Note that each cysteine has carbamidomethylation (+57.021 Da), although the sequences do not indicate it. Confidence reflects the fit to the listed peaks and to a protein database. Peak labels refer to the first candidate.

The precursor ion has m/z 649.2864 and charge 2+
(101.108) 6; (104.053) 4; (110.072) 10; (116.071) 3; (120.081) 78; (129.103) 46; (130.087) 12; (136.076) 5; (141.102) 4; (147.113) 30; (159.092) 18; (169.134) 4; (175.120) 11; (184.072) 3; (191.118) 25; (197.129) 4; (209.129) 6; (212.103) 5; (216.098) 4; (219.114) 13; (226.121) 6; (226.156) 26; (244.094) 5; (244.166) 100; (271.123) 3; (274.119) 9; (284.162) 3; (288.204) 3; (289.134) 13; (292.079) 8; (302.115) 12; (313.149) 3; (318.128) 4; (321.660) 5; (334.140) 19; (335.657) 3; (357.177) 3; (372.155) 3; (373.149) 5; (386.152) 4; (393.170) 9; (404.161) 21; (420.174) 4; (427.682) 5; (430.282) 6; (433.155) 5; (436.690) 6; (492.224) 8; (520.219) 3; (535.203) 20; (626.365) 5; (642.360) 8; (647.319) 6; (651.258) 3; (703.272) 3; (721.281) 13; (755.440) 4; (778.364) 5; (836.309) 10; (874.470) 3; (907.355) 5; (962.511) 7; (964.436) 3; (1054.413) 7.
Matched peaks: y1 +K = 147.113, y2 +P = 244.166, y5 +CKD = 647.319, y6 +M = 778.364, y7 +W = 964.436, b2 +FA = 219.114, b3 +D = 334.140, b4 +W = 520.219, b5 +M = 651.258, b8 +CKD = 1054.413, y1-H2O = 129.103, y1-NH3 = 130.087, y2-H2O = 226.156, a2 = 191.118, a4 = 492.224, int DW-CO = 274.119, int CK = 289.134, int MC = 292.079, int DW = 302.115, int WM = 318.128, int ADW = 373.149, int CKD = 404.161, int MCK = 420.174, int DWM = 433.155, int MCKD = 535.203, imm K = 101.108, imm M = 104.053, imm F = 120.081, imm W = 159.092
Proposed peptide: FADWMCKDPK
Match confidence: high
Error: -3.7 ppm | Matched intensity: 74% | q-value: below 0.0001 | Protein match: glycine--tRNA ligase (NCU00405, Q7RYQ5) | Organism: Neurospora crassa | Precursor neutral mass: 1296.558 Da | Residues whose order the peaks leave open: F1-A2, C6-D8

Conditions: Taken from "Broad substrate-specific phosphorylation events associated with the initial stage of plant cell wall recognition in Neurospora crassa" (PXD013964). This one is from Neurospora crassa. Experimental condition: strain: FGSC 2489; genotype: wild type; medium: Vogel's salts, pre-grown on 2% sucrose; treatment: cellobiose; dose: 0.5%; time: 2 minute. Digest: trypsin. The instrument used was Q Exactive.